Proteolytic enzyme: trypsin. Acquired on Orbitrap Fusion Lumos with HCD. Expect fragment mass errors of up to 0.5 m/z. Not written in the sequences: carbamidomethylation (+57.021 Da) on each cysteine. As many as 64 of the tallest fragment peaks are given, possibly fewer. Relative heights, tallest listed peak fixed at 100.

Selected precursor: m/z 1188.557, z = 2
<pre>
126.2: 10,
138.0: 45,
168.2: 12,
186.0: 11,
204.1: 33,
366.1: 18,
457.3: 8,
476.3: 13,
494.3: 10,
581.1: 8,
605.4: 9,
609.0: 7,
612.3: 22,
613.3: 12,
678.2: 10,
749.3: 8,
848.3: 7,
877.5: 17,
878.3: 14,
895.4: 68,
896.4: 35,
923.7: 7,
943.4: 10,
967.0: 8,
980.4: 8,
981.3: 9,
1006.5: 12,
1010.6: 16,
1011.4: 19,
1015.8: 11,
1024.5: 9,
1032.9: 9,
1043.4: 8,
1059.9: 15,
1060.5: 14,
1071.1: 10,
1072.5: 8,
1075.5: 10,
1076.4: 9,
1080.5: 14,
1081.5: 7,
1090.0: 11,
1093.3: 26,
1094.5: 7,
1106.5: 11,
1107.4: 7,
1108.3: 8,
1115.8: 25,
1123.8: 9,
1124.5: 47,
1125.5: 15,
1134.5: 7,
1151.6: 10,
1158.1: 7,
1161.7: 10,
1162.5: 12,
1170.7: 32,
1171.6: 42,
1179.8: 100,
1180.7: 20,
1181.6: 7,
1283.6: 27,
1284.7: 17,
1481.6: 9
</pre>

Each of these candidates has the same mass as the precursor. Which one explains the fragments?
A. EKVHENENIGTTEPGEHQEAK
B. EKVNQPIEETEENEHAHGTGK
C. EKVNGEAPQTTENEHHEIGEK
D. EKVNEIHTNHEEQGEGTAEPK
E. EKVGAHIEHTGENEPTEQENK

Option A. b and y ion matches: 17 for A, 5 for B, 5 for C, 5 for D and 6 for E.

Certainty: 99%
Marked peaks:
612.3: y5
895.4: y8
1024.5: y9
1125.5: y10
1283.6: y12
1010.6: y18^2
1124.5: y20^2
494.3: b4
980.4: b8
1481.6: b13
457.3: y4-H2O
1006.5: y9-H2O
476.3: b4-H2O
605.4: b5-H2O
848.3: b7-H2O
1075.5: b9-H2O
877.5: y16^2 or y8-H2O
1179.8: p-H2O^2
613.3: y5 isotope
896.4: y8 isotope
1284.7: y12 isotope